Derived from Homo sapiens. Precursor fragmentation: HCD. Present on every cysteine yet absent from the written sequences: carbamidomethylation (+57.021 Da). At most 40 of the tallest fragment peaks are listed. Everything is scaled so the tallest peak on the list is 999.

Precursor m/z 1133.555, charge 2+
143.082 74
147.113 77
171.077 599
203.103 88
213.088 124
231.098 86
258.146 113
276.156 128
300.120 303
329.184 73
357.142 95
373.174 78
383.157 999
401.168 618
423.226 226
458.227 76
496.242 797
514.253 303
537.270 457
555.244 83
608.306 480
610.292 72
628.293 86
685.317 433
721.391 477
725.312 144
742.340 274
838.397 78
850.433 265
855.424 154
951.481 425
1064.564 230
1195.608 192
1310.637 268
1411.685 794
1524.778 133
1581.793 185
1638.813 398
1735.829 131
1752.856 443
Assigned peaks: {"147.113": "y1", "276.156": "y2", "423.226": "y3", "537.270": "y4", "608.306": "y5", "721.391": "y6", "850.433": "y7", "951.481": "y8", "1064.564": "y9", "1195.608": "y10", "1310.637": "y11", "1411.685": "y12", "1524.778": "y13", "1581.793": "y14", "1638.813": "y15", "1752.856": "y16", "171.077": "b1", "300.120": "b2", "401.168": "b3", "514.253": "b4", "628.293": "b5", "685.317": "b6", "742.340": "b7", "855.424": "b8", "258.146": "y2-H2O", "1735.829": "y16-NH3", "383.157": "b3-H2O", "496.242": "b4-H2O", "725.312": "b7-NH3", "838.397": "b8-NH3", "143.082": "a1", "373.174": "a3", "203.103": "ET-CO internal", "213.088": "ET-H2O internal", "231.098": "ET internal", "329.184": "TLN internal", "458.227": "ETLN internal"}
Sequence: [Acetyl]-QETLNGGITDMLTELANFEK
Confidence: 99%
Molecular formula: C97H156N24O36S
Calculated mass: 2265.0835 Da
Protein match: DNA polymerase beta (POLB, P06746)
Position in protein: 8-27
Stretches of unproven order: none